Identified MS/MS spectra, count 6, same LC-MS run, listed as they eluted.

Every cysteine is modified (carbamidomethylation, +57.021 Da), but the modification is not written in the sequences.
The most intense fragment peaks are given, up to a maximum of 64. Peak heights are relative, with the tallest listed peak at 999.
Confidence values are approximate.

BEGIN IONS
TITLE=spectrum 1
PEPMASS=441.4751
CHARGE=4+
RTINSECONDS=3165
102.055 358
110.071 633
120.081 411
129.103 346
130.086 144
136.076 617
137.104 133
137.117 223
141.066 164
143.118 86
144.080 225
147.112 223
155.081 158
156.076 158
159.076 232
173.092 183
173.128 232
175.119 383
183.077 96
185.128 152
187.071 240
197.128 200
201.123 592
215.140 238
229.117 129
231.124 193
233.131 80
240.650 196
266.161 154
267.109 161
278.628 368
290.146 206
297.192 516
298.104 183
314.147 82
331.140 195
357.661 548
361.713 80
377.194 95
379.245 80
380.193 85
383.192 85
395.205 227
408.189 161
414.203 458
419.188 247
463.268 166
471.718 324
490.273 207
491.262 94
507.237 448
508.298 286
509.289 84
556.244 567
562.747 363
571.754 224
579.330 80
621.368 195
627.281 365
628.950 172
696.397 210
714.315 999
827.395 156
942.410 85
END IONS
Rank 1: KHQ(deam)LLEADISAHEDR
Match confidence: firm
Runners-up: -
Formula: C74H119N23O27; Protein's organism: Homo sapiens
Explained peaks: 102.055 imm. E, 110.071 imm. H, 141.066 SA-18 internal, 159.076 SA internal, 173.128 IS-28 internal, 175.119 y1, 187.071 AD internal, 201.123 IS internal, 229.117 DI internal, 266.161 b2, 267.109 HQ(deam) internal, 278.628 y4(2+), 290.146 y2, 314.147 y5(2+), 357.661 y6(2+), 377.194 b3-18, 380.193 HQ(deam)L internal, 395.205 b3, 414.203 y7(2+), 419.188 y3, 471.718 y8(2+), 490.273 b4-18, 491.262 b4-17, 507.237 y9(2+), 508.298 b4, 556.244 y4, 562.747 y10-18(2+), 571.754 y10(2+), 621.368 b5, 627.281 y5, 714.315 y6, 827.395 y7, 942.410 y8

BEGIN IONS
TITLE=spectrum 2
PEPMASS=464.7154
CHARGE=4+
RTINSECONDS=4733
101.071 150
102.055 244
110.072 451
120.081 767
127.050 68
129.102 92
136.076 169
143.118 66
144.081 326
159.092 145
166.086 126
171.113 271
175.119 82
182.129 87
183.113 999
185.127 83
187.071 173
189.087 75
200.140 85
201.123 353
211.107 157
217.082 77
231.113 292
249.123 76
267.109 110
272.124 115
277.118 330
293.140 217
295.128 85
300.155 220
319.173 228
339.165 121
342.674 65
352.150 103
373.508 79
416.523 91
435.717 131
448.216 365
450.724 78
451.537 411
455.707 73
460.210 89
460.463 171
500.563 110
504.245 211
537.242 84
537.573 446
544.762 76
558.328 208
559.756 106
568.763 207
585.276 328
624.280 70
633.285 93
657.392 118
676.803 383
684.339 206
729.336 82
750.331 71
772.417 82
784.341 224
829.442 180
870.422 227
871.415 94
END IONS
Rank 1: Q(deam)VQFSEEHWVHESGR
Match confidence: good
Runners-up: QVQ(deam)FSEEHWVHESGR (speculative); QVQFSEEHWVHESGR selected as M+1 (speculative)
Formula: C81H114N24O27; Protein's organism: Homo sapiens
Explained peaks (best match): 101.071 imm. Q, 102.055 a1, 110.072 imm. H, 120.081 imm. F, 159.092 imm. W, 175.119 y1, 189.087 SE-28 internal, 201.123 a2, 211.107 b2-18, 217.082 SE internal, 267.109 EH internal, 293.140 y5(2+), 319.173 y3, 339.165 b3-18, 342.674 y6(2+), 435.717 y7(2+), 448.216 y4, 451.537 y11(3+), 460.210 p-18(4+), 460.463 p-17(4+), 500.563 y12(3+), 504.245 b4, 559.756 y9-18(2+), 568.763 y9(2+), 585.276 y5, 624.280 y10-18(2+), 633.285 y10(2+), 676.803 y11(2+), 684.339 y6, 750.331 y12(2+), 870.422 y7

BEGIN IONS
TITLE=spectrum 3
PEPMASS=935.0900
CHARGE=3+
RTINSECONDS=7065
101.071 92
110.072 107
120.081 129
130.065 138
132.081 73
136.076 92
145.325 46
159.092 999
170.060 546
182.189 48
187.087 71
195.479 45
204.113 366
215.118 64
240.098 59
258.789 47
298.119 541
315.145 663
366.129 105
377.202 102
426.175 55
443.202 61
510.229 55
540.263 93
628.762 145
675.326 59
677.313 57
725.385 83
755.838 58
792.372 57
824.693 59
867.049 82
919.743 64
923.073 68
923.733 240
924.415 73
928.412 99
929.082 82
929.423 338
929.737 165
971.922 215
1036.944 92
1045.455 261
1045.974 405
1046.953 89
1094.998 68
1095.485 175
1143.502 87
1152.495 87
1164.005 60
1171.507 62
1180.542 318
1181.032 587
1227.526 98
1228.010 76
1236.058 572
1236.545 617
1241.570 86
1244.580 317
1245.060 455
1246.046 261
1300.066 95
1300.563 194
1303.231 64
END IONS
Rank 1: WQEGNVFSCSVMHEALHNHYTQ(deam)K
Match confidence: good
Runners-up: -
Formula: C122H175N35O38S2; Protein's organism: Homo sapiens
Explained peaks: 101.071 imm. Q, 110.072 imm. H, 120.081 imm. F, 130.065 y2-17(2+), 136.076 imm. Y, 159.092 imm. W, 298.119 b2-17, 315.145 b2, 377.202 y3, 426.175 b3-18, 540.263 y4, 677.313 y5, 928.412 y7, 929.082 p-18(3+), 929.423 p-17(3+), 971.922 y16(2+), 1036.944 y17-17(2+), 1045.455 y17(2+), 1094.998 y18(2+), 1143.502 y19-17(2+), 1171.507 y20-18(2+), 1180.542 y20(2+), 1236.058 y21-18(2+), 1236.545 y21-17(2+), 1241.570 y10, 1245.060 y21(2+), 1300.066 y22-18(2+), 1300.563 y22-17(2+)

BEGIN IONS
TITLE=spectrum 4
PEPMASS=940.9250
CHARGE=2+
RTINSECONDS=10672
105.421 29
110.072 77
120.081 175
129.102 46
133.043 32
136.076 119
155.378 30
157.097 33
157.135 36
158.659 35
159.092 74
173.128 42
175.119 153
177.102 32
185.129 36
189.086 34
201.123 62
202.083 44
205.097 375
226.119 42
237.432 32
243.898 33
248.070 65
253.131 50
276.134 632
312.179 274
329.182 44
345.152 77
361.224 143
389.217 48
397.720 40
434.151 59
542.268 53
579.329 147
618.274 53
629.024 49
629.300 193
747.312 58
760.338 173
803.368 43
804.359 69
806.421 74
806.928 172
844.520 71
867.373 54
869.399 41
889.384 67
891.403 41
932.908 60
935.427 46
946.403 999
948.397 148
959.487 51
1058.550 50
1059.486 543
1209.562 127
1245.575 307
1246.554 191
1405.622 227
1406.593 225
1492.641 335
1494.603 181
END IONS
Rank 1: FGALSCWLGEMSTEHR
Match confidence: firm
Runners-up: -
Formula: C81H121N23O25S2; Protein's organism: Homo sapiens
Explained peaks: 110.072 imm. H, 120.081 imm. F, 133.043 imm. C(cam), 157.135 AL-28 internal, 159.092 imm. W, 173.128 LS-28 internal, 175.119 y1, 177.102 a2, 185.129 AL internal, 189.086 ST internal, 201.123 LS internal, 205.097 b2, 248.070 SC internal, 276.134 b3, 312.179 y2, 329.182 GALS internal, 361.224 a4, 389.217 b4, 434.151 SCW internal, 542.268 y4, 618.274 b6-18, 629.300 y5, 760.338 y6, 803.368 y13(2+), 804.359 b7-18, 889.384 y7, 935.427 b8, 946.403 y8, 1059.486 y9, 1245.575 y10, 1405.622 y11, 1492.641 y12

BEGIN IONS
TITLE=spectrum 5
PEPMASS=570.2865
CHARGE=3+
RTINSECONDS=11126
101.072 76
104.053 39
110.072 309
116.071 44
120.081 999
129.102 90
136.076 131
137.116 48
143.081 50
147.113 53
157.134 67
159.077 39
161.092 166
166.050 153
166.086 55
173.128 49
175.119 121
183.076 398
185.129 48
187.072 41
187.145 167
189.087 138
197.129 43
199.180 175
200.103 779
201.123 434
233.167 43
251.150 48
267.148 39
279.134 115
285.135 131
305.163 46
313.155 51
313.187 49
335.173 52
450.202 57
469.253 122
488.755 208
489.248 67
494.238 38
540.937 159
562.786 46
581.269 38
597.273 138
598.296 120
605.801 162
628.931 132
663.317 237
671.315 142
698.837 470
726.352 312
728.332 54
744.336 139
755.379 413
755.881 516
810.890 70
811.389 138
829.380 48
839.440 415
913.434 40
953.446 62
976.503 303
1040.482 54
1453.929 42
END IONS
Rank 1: AQLADSFHLQQ(deam)FFR
Match confidence: firm
Runners-up: -
Formula: C79H113N21O22; Protein's organism: Homo sapiens
Explained peaks: 101.072 imm. Q, 110.072 imm. H, 120.081 imm. F, 157.134 LA-28 internal, 159.077 AD-28 internal, 175.119 y1, 183.076 b2-17, 185.129 LA internal, 187.072 AD internal, 200.103 b2, 251.150 HL internal, 285.135 FH internal, 305.163 y2-17, 313.187 b3, 469.253 y3, 488.755 y7(2+), 581.269 y4-17, 598.296 y4, 605.801 y9(2+), 663.317 y10(2+), 698.837 y11(2+), 726.352 y5, 755.379 y12(2+), 755.881 y12(2+) M+1, 810.890 y13-17(2+), 839.440 y6, 976.503 y7

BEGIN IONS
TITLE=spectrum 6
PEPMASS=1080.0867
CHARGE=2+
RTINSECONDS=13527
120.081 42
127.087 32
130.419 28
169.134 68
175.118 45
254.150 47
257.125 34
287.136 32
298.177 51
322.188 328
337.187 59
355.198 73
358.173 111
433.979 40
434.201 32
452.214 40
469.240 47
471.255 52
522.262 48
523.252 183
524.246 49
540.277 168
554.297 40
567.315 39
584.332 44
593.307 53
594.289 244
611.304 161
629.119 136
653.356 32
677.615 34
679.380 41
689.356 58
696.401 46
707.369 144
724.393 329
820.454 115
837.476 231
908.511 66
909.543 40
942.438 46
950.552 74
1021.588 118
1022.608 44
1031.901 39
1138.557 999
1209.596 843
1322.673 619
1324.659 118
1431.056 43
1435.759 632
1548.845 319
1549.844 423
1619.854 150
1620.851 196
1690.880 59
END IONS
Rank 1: GPVTNAAILLAPVSMLSSDFR
Match confidence: firm
Runners-up: -
Formula: C96H159N25O29S; Protein's organism: Homo sapiens
Explained peaks: 120.081 imm. F, 127.087 a2, 175.118 y1, 254.150 b3, 257.125 NAA internal, 287.136 TNA internal, 298.177 PVT internal, 322.188 y2, 337.187 b4-18, 355.198 b4, 358.173 TNAA internal, 452.214 b5-17, 469.240 b5, 522.262 b6-18, 523.252 b6-17, 524.246 y4, 540.277 b6, 593.307 b7-18, 594.289 b7-17, 696.401 a8, 707.369 b8-17, 724.393 b8, 820.454 b9-17, 837.476 b9, 942.438 y8, 1138.557 y10, 1209.596 y11, 1322.673 y12, 1435.759 y13, 1548.845 y14, 1549.844 y14 M+1

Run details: The sample was obtained from Homo sapiens. The sample: material: formalin-fixed paraffin-embedded tumor tissue; clinical group: diffuse large B-cell lymphoma; mixed: patient tumor and super-SILAC cell line standard; extract: tryptic peptides, strong anion exchange fractionation. Cleavage enzyme: trypsin. Ions fragmented via HCD.